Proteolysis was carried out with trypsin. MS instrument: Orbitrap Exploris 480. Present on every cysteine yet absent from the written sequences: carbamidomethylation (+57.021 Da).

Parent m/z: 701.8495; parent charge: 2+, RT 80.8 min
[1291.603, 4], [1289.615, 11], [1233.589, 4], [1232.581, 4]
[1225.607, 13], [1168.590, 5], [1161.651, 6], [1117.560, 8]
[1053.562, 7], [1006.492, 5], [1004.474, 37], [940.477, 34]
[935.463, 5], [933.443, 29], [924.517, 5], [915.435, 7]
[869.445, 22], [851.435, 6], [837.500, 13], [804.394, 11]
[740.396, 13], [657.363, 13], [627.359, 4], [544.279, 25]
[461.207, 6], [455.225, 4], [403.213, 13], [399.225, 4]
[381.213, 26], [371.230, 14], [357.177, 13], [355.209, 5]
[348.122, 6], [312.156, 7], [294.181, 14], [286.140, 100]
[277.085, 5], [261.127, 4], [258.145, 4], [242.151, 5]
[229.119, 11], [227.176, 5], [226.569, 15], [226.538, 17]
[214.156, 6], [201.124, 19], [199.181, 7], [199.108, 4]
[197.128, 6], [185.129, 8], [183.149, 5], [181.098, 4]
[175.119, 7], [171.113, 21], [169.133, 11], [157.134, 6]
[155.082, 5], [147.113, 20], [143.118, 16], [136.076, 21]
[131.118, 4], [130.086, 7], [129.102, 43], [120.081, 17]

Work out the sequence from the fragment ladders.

The 2+ precursor at m/z 701.8495 corresponds to a neutral mass of 1401.684 Da.

y ladder as read from the C-terminus, with water plus a proton (19.018) as the base:
y1 147.113: +128.095 = K
y2 294.181: +147.068 = F
y3 381.213: +87.032 = S
y4 544.279: +163.066 = Y
y5 657.363: +113.084 = L/I
y6 804.394: +147.031 = M(+15.99)
y7 933.443: +129.049 = E
y8 1004.474: +71.031 = A
y9 1117.560: +113.086 = L/I
y10 1232.581: +115.021 = D
y11 1289.615: +57.034 = G
MH+ minus the last y ion: 113.08 = L/I

b series, read from the N-terminus, beginning at a proton (1.007):
b2 171.113: +170.106 = a gap (could be A + V, or G + L/I, in either order)
b3 286.140: +115.027 = D
b4 399.225: +113.085 = L/I

This spectrum was matched to LGDLAEM[Oxidation]IYSFK, which has a computed mass of 1401.685 Da. The mass differences alone cannot distinguish L from I.

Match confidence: 0.99
Matched peaks: y1 +K 147.113, y2 +F 294.181, y3 +S 381.213, y4 +Y 544.279, y5 +I 657.363, y6 +M[Oxidation] 804.394, y7 +E 933.443, y8 +A 1004.474, y9 +L 1117.560, y10 +D 1232.581, y11 +G 1289.615, b2 +LG 171.113, b3 +D 286.140, b4 +L 399.225, y1-H2O 129.102, y1-NH3 130.086, y6-CH4SO 740.396, y7-CH4SO 869.445, y7-H2O 915.435, y8-CH4SO 940.477, y9-CH4SO 1053.562, y10-CH4SO 1168.590, y11-CH4SO 1225.607, a2 143.118, a3 258.145, a4 371.230, internal LA-CO 157.134, internal LA 185.129, internal DL-CO 201.124, internal DL 229.119, internal M[Oxidation]I 261.127, internal EM[Oxidation] 277.085, internal AEM[Oxidation] 348.122, internal GDLA 357.177, internal LAEM[Oxidation] 461.207, F immonium 120.081, Y immonium 136.076, y10 isotope 1233.589